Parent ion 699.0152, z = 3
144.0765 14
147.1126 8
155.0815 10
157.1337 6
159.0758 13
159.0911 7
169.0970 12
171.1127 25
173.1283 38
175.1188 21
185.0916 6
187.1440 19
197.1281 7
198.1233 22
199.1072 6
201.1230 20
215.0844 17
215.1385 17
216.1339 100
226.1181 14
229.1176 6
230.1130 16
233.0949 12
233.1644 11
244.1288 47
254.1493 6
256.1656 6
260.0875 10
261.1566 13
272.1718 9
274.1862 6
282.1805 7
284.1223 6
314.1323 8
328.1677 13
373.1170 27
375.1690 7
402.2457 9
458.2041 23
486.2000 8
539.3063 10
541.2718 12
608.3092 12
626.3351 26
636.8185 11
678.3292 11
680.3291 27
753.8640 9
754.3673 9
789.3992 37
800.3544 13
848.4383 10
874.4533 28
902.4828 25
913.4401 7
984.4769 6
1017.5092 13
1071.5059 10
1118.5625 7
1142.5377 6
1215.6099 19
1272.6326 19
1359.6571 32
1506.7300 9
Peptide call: [Carbamidomethyl]-SVMTLFSGPTDIYSHQVR [fair]
Neutral mass: 2094.024 Da
Assigned peaks:
| m/z | ion |
|---|---|
| 155.0815 | internal GP |
| 171.1127 | internal PT-CO |
| 175.1188 | y1 |
| 187.1440 | internal TL-CO |
| 197.1281 | internal TL-H2O |
| 199.1072 | internal PT |
| 201.1230 | internal DI-CO |
| 215.0844 | internal MT-H2O |
| 215.1385 | internal TL |
| 216.1339 | a2 |
| 226.1181 | b2-H2O |
| 229.1176 | internal DI |
| 233.0949 | internal MT |
| 244.1288 | b2 |
| 274.1862 | y2 |
| 314.1323 | internal PTD |
| 375.1690 | b3 |
| 402.2457 | y3 |
| 458.2041 | b4-H2O |
| 539.3063 | y4 |
| 608.3092 | y10++ |
| 626.3351 | y5 |
| 636.8185 | y11++ |
| 680.3291 | y12++ |
| 753.8640 | y13++ |
| 754.3673 | y13++ iso1 |
| 789.3992 | y6 |
| 902.4828 | y7 |
| 1017.5092 | y8 |
| 1118.5625 | y9 |
| 1215.6099 | y10 |
| 1272.6326 | y11 |
| 1359.6571 | y12 |
| 1506.7300 | y13 |

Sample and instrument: The analysed material came from Escherichia coli. Protease for the digest: trypsin. Instrument: Q Exactive, HCD.